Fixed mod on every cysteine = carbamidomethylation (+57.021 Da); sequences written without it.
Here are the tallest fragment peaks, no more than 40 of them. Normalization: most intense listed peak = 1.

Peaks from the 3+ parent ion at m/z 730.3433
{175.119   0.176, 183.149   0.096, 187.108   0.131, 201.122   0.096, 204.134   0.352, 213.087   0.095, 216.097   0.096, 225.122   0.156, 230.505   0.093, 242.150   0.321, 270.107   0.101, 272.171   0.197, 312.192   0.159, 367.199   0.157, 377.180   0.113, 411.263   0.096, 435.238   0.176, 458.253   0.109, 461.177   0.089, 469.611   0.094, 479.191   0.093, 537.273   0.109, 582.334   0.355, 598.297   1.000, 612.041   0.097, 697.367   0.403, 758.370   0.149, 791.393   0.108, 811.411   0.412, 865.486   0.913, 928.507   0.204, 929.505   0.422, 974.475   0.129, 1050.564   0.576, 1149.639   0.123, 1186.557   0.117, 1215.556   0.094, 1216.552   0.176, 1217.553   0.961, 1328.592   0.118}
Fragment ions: y1 = 175.12, y2 = 272.17, y3 = 435.24, y4 = 598.30, y5 = 697.37, y6 = 811.41, y7 = 974.48, y9 = 1186.56, b7 = 758.37, b12 = 1215.56, int. GPD = 270.11, int. YNV = 377.18
Hits: {"SKDLEQGSTGPDYNVYYPR": "99%"}
Monoisotopic mass: 2188.0073 Da
Error: +0.4 ppm
Matched intensity: 32%
Bonds covered: 9 of 18
Organism: Toxoplasma gondii
Measured neutral mass: 2188.008 Da
Residues the ladder does not order: S1-G7, S8-G10, P11-D12

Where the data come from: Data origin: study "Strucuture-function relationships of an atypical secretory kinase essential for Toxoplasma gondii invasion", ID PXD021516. Derived from Toxoplasma gondii GT1. For digestion, trypsin was used. The experiment used Q Exactive Plus as its mass spectrometer.